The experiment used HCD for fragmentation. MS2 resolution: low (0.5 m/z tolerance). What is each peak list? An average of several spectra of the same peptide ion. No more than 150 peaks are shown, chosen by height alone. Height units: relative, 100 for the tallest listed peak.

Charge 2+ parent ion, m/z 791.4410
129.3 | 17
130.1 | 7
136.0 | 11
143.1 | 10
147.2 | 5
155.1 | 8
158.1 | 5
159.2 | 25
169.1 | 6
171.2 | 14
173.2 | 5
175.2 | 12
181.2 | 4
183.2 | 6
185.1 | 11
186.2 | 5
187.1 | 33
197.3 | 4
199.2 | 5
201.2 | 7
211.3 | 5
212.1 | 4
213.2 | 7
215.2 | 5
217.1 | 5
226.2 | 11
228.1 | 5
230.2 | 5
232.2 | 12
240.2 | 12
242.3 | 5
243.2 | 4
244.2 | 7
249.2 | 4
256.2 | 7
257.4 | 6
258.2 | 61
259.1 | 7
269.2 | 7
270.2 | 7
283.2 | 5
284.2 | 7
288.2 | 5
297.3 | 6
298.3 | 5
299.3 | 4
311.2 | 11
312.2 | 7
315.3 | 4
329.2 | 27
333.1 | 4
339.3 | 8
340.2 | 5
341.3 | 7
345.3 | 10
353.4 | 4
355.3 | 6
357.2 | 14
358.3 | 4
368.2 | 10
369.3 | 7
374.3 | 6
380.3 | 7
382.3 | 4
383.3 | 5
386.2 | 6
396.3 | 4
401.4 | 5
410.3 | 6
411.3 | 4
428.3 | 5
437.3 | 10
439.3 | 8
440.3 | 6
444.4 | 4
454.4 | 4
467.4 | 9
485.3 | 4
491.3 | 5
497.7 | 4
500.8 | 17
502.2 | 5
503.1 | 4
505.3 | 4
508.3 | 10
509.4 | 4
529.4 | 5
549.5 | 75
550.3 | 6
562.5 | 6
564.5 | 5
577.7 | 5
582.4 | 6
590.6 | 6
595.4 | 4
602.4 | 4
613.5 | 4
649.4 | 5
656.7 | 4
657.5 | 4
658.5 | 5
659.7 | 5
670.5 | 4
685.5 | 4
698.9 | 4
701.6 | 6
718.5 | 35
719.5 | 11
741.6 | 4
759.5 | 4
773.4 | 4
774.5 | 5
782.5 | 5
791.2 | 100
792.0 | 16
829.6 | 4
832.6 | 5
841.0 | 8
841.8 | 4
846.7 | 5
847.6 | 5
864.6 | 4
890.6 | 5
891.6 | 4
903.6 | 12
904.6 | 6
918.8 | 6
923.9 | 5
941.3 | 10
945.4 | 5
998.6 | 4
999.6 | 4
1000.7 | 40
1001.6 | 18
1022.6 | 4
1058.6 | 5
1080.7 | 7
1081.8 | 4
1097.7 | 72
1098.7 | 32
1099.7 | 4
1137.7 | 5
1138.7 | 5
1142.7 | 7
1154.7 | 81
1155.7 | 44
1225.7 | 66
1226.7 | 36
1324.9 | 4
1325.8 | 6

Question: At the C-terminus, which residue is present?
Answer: The residue is arginine (R).

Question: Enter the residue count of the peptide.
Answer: It has 16 residues.

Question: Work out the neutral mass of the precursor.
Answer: 1580.867 Da, the result of (m/z minus 1.00728) times 2.

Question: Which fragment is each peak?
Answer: y1 175.2 | y2 232.2 | y3 345.3 | y4 508.3 | y6 718.5 | y8 903.6 | y9 1000.7 | y9++ 500.8 | y10 1097.7 | y10++ 549.5 | y11 1154.7 | y12 1225.7 | b2 187.1 | b3 258.2 | b4 357.2 | b5 428.3 | b6 485.3 | b7 582.4 | b10 864.6 | y4-NH3 491.3 | y7-NH3 829.6 | y10-NH3 1080.7 | y11-NH3 1137.7 | b2-H2O 169.1 | b3-H2O 240.2 | b4-H2O 339.3 | b5-H2O 410.3 | b6-H2O 467.4 | b7-H2O 564.5 | b10-NH3 847.6 | a2 159.2 | a3 230.2 | b4 M+1 358.3 | y4 M+1 509.4 | y6 M+1 719.5 | y8 M+1 904.6 | y9 M+1 1001.6 | y10-NH3 M+1 1081.8 | y10 M+1 1098.7 | y11 M+1 1155.7 | y12 M+1 1226.7

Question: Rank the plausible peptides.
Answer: SVAVAGPPGQPLYLGR (prob. 99%)

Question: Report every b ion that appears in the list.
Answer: b2, b3, b4, b5, b6, b7 and b10.

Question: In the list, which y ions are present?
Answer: y1, y2, y3, y4, y6, y8, y9, y10, y11 and y12.

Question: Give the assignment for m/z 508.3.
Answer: Ion y4 is the peak at m/z 508.3: the last 4 residues (YLGR), charge 1+.